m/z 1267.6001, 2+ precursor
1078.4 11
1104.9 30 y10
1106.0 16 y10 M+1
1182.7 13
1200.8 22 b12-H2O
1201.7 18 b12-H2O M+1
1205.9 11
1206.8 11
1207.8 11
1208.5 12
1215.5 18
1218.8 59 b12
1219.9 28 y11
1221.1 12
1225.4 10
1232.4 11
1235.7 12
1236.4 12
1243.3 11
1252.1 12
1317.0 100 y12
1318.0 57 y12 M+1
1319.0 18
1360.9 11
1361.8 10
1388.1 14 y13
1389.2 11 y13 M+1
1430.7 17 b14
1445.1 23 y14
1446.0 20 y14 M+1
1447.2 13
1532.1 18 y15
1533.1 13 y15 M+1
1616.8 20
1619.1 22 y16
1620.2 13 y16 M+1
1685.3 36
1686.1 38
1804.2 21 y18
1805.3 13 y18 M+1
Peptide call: GYM(ox)ISYGQSSGAPDPFTMSILAPK
Confidence in the match: 0.90
Other candidates: none found
Mods: oxidation on M3
Calculated mass: 2533.1869 Da
Precursor error: -0.5 ppm
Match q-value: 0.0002

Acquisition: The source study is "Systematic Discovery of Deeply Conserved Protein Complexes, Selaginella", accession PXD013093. The sample was obtained from Selaginella moellendorffii. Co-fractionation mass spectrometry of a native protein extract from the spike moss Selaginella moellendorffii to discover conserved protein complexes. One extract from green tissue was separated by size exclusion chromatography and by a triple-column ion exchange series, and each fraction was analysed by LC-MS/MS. Conditions of this sample: run type: fraction series; material: green tissue; extract: native protein extract, size exclusion chromatography; fraction: SEC fraction 23. Protease for the digest: trypsin. The instrument in this experiment was Orbitrap Fusion Lumos. The fragment scans are low resolution (about ±0.5 m/z).